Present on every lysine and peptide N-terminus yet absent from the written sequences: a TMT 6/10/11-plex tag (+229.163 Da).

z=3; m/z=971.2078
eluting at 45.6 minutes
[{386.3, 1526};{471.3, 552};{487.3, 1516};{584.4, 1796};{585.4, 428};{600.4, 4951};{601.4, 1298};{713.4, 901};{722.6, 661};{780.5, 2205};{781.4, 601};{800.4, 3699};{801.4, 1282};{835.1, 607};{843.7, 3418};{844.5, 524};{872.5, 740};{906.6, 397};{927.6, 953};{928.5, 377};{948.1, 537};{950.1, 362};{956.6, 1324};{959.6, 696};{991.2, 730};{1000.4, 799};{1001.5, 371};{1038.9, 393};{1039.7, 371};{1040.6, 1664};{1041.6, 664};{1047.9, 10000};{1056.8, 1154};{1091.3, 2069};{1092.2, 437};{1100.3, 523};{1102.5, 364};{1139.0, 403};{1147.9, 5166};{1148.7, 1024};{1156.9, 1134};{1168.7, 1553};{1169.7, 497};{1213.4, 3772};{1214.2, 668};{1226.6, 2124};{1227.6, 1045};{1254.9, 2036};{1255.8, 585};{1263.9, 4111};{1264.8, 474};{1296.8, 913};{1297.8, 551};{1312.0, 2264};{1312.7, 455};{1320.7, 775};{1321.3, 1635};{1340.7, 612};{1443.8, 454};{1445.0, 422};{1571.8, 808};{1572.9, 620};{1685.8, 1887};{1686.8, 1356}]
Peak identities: y3 (386.3) | y4 (487.3) | y5 (600.4) | y6 (713.4) | y7 (800.4) | y11 (1226.6) | y12 (1340.7) | y15 2+ (872.5) | b2 (471.3) | b3 (584.4) | b5 (780.5) | b6 (927.6) | b7 (1040.6) | b8 (1168.7) | b9 (1296.8) | b10 (1443.8) | b11 (1571.8) | b12 (1685.8) | b12 2+ (843.7) | b14 2+ (956.6) | b16 2+ (1056.8) | b17 2+ (1100.3) | b18 2+ (1156.9) | b19 2+ (1213.4) | b20 2+ (1263.9) | b21 2+ (1320.7) | b15-H2O 2+ (991.2) | b16-H2O 2+ (1047.9) | b17-H2O 2+ (1091.3) | b18-H2O 2+ (1147.9) | b20-H2O 2+ (1254.9) | b3 isotope (585.4) | y5 isotope (601.4) | b5 isotope (781.4) | y7 isotope (801.4) | b6 isotope (928.5) | b7 isotope (1041.6) | b8 isotope (1169.7) | y11 isotope (1227.6) | b9 isotope (1297.8) | b10 isotope (1445.0) | b11 isotope (1572.9) | b12 isotope (1686.8)
Match: LQLPVFLQQM[Oxidation]QNPESLSILTNPR (secure, 99%)
Mods: oxidation on M10
Calculated monoisotopic mass: 2910.5840 Da
Error: +6.0 ppm
Backbone bonds with an ion: 17 of 22
Organism: Homo sapiens
Order not shown by the fragments: L1-Q2, P4-V5, P13-E14, S15-L16, P22-R23

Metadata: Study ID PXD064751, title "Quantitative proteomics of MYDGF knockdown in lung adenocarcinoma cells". Sample organism: Homo sapiens. The proteins underwent trypsin digestion. How were the spectra acquired? On Orbitrap Fusion Lumos, using CID. The fragment scans are low resolution (about ±0.5 m/z).